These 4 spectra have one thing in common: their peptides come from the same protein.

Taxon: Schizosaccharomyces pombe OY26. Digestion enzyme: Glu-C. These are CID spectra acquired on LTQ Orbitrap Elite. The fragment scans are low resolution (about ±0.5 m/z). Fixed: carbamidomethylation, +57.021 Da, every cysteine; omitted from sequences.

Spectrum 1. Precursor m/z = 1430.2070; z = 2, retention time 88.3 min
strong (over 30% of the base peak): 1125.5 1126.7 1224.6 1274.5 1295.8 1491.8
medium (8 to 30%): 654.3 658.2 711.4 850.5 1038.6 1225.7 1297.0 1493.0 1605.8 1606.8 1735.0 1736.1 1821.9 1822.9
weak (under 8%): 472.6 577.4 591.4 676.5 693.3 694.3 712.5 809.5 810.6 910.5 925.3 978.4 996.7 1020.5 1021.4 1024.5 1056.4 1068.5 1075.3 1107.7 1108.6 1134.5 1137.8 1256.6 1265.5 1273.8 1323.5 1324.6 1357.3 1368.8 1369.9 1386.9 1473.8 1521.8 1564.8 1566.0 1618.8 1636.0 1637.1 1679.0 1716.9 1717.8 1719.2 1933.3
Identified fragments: y7 (809.5), y8 (910.5), y10 (1068.5), y11 (1125.5), y12 (1224.6), y13 (1295.8), y15 (1491.8), y16 (1605.8), y18 (1821.9), y25 2+ (1274.5), b7 (711.4), b10 (1038.6), b13 (1368.8), b15 (1564.8), b16 (1636.0), y5-H2O (591.4), y15-H2O (1473.8), b7-H2O (693.3), b10-H2O (1020.5), b11-H2O (1107.7), b16-NH3 (1618.8), b17 or y17 (1735.0), b7 isotope (712.5), b10-H2O isotope (1021.4), y11 isotope (1126.7), y12 isotope (1225.7), b13 isotope (1369.9), b15 isotope (1566.0), y16 isotope (1606.8), b16 isotope (1637.1), y18 isotope (1822.9)
Proposed peptide: VNVPSTIPTESENPVAVGGTTAEHPVQE
Chance of being right: 99%

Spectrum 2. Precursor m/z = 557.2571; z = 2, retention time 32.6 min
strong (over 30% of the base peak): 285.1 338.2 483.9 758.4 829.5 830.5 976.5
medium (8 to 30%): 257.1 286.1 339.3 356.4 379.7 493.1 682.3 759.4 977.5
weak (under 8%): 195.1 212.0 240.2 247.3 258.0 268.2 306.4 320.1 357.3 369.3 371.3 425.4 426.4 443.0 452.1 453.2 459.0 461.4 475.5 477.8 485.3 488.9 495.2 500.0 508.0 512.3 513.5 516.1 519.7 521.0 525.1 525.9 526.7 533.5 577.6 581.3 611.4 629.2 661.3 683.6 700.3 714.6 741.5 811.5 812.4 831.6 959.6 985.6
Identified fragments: y5 (661.3), y6 (758.4), y6 2+ (379.7), y7 (829.5), y8 (976.5), b2 (285.1), b3 (356.4), b4 (453.2), b8 2+ (483.9), y6-NH3 (741.5), y7-H2O (811.5), y8-NH3 (959.6), b2-NH3 (268.2), b3-H2O (338.2), a2 (257.1), b3 isotope (357.3), y6 isotope (759.4), y7 isotope (830.5), y8 isotope (977.5)
Proposed peptide: HFAPQRNDE
Chance of being right: 99%

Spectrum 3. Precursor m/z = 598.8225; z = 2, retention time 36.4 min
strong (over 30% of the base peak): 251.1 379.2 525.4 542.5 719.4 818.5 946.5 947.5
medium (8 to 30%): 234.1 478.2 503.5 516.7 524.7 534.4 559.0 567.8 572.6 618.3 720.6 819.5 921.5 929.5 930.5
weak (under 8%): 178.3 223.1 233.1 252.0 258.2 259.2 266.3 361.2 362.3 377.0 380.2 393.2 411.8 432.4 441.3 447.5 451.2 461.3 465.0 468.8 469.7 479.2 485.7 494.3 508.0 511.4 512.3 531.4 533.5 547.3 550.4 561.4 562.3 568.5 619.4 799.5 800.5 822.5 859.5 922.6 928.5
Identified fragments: y4 (531.4), y5 (618.3), y6 (719.4), y7 (818.5), y8 (946.5), y9 2+ (542.5), b2 (251.1), b3 (379.2), b4 (478.2), b7 (822.5), b8 (921.5), b9 2+ (525.4), y2-H2O (258.2), y8-H2O (928.5), y8-NH3 (929.5), b2-H2O (233.1), b3-H2O (361.2), b5-H2O (561.4), b5-NH3 (562.3), b3 isotope (380.2), b4 isotope (479.2), y5 isotope (619.4), y6 isotope (720.6), y7 isotope (819.5), b8 isotope (922.6), y8-NH3 isotope (930.5), y8 isotope (947.5)
Proposed peptide: IHQVTSRVQE
Chance of being right: 99%

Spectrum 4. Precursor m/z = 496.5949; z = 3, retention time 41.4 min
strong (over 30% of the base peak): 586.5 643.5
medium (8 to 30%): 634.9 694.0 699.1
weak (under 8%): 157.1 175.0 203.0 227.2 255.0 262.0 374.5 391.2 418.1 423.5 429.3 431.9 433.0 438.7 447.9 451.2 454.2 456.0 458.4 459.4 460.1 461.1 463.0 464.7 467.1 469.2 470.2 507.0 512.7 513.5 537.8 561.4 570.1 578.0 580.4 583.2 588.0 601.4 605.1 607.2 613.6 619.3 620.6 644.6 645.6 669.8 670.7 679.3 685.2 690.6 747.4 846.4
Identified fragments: y10 2+ (586.5), y11 2+ (643.5), y12 2+ (694.0), y12 3+ (463.0), b2 (203.0), b12 2+ (670.7), a2 (175.0)
Proposed peptide: TTNPDIVKQTKNE
Chance of being right: 99%

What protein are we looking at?
Meiotically up-regulated protein C8C9.04 (SPAC8C9.04, O14273).

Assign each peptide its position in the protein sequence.
TTNPDIVKQTKNE (2-14), IHQVTSRVQE (15-24), HFAPQRNDE (184-192), VNVPSTIPTESENPVAVGGTTAEHPVQE (421-448).

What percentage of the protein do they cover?
60 of its 647 residues (9%).